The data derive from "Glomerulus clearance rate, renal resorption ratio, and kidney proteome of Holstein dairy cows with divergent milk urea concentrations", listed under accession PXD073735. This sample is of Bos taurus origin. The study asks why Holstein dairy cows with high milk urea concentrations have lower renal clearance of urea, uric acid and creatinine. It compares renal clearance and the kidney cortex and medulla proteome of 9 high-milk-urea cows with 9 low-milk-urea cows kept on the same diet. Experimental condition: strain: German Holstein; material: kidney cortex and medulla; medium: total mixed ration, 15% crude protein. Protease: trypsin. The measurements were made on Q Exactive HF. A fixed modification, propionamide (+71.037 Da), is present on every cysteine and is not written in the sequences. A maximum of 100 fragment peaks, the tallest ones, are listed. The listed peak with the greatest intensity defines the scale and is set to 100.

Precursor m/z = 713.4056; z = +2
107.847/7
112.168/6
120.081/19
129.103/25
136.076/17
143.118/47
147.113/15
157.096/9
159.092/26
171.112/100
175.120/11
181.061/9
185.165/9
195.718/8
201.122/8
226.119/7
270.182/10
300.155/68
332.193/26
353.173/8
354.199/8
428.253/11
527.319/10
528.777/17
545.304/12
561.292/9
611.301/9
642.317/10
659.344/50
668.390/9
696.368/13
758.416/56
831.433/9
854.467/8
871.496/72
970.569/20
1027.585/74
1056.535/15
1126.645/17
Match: GLEVGVLVNNVGQK [secure, 99%]
Mods: none | Monoisotopic mass: 1424.7987 Da | Precursor error: -1.5 ppm | Share of listed intensity explained: 73% | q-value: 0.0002 | Neutral mass: 1424.797 Da | Order not shown by the fragments: G1-L2, N10-V11, G12-Q13
Fragment matches: 129.103 -> y1-H2O, 143.118 -> a2, 147.113 -> y1, 157.096 -> internal VG, 171.112 -> b2, 270.182 -> internal GVL, 300.155 -> b3, 332.193 -> y3, 545.304 -> y5, 642.317 -> y6-NH3, 659.344 -> y6, 668.390 -> b7, 758.416 -> y7, 854.467 -> y8-NH3, 871.496 -> y8, 970.569 -> y9, 1027.585 -> y10, 1126.645 -> y11